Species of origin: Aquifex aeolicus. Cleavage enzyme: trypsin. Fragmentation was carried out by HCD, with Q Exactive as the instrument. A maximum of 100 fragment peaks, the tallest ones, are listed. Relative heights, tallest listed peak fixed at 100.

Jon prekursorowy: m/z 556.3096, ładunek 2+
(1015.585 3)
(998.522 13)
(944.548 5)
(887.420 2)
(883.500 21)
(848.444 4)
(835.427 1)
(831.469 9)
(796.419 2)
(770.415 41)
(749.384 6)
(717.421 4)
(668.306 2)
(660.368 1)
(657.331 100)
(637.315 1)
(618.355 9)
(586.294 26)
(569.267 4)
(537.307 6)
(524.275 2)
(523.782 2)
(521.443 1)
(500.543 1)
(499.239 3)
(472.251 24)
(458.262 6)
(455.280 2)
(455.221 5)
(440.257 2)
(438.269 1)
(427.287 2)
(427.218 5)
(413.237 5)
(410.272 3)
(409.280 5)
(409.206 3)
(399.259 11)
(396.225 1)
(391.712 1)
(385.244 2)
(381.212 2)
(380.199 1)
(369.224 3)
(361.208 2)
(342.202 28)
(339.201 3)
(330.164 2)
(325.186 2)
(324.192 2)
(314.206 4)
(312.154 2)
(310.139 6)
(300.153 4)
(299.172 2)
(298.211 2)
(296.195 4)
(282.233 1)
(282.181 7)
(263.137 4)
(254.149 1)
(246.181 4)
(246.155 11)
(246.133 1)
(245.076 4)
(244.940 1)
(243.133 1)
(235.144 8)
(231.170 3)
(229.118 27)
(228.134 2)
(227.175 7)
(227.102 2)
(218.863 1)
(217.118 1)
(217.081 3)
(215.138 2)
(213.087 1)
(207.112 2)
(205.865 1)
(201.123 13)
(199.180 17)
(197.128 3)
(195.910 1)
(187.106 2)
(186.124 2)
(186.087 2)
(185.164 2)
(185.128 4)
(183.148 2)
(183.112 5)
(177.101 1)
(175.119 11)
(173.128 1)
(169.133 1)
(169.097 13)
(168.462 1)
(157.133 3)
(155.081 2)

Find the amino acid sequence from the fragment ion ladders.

Precursor m/z 556.3096 at 2+ works out to 1110.605 Da neutral mass.

y ladder (C-terminus first), start = water + proton (19.018):
y1 175.119: +156.101 = R
y2 246.155: +71.036 = A
y4 472.251: +226.096 = possibly E + P
y5 586.294: +114.043 = N
y6 657.331: +71.037 = A
y7 770.415: +113.084 = L/I
y8 883.500: +113.085 = L/I
y9 998.522: +115.022 = D
From the last y ion up to MH+: 113.09 = L/I

b series (read from the N-terminus; start 1.007, a proton):
b2 229.118: +228.111 = possibly D + L/I, or E + V, or M + P
b3 342.202: +113.084 = L/I

Result: LDLLAN[226.096]AR, incomplete where a mass is shown. I and L are not distinguished.

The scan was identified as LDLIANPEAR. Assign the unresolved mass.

226.096: PE, 226.095 by calculation
The peptide's calculated mass is 1110.603 Da.

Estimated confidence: 99%
Marked peaks:
* 157.133 = int. IA-CO
* 175.119 = y1
* 185.128 = int. IA
* 186.087 = int. AN
* 199.180 = int. LI-CO
* 201.123 = a2
* 227.102 = int. PE
* 227.175 = int. LI
* 229.118 = b2
* 246.155 = y2
* 298.211 = int. LIA
* 299.172 = int. IAN
* 314.206 = a3
* 324.192 = b3-H2O
* 342.202 = b3
* 396.225 = int. IANP
* 413.237 = int. DLIA
* 455.221 = y4-NH3
* 472.251 = y4
* 569.267 = y5-NH3
* 586.294 = y5
* 657.331 = y6
* 770.415 = y7
* 848.444 = b8-H2O
* 883.500 = y8
* 998.522 = y9